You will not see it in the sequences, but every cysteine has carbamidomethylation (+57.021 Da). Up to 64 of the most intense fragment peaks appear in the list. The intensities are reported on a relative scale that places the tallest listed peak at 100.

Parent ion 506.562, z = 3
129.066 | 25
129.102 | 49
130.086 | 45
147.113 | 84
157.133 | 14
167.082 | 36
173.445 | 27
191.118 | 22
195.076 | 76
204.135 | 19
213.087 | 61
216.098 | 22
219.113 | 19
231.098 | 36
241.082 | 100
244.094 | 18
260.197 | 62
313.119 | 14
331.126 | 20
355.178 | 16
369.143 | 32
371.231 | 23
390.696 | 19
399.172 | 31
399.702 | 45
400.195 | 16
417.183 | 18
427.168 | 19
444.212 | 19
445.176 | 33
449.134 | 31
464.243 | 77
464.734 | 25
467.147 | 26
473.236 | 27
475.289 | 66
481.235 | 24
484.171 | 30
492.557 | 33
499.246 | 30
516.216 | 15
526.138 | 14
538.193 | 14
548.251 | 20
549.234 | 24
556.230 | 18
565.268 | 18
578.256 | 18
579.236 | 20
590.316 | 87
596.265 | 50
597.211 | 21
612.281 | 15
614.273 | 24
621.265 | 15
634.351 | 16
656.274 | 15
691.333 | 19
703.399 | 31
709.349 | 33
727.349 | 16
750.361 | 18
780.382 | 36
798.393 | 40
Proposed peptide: EEQDAFALDSQLK and an aluminium ion in place of three protons (+23.958 Da), position not fixed by the fragments
How sure: good
Source protein: Acetyl-CoA C-acetyltransferase (atoB, D5RE94)
Position in protein: 174-186
Assigned peaks: y1 = 147.113 | y2 = 260.197 | y4 = 475.289 | y5 = 614.273 | y6 = 727.349 | y7 = 798.393 | y7++ = 399.702 | y8++ = 473.236 | y1-H2O = 129.102 | y1-NH3 = 130.086 | y3-NH3 = 371.231 | y5-H2O = 596.265 | y6-H2O = 709.349 | y6-H2O++ = 355.178 | y7-H2O = 780.382 | y7-H2O++ = 390.696 | b2-H2O = 241.082 | b3-H2O = 369.143 | b4-H2O = 484.171 | a2 = 231.098

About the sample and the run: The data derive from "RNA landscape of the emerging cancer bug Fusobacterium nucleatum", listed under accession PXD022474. Sample organism: Fusobacterium nucleatum subsp. nucleatum ATCC 23726. Sample conditions: strain: ATCC 23726. Proteolytic enzyme: trypsin. Mass spectrometer: Orbitrap Fusion. Fragmentation method: HCD.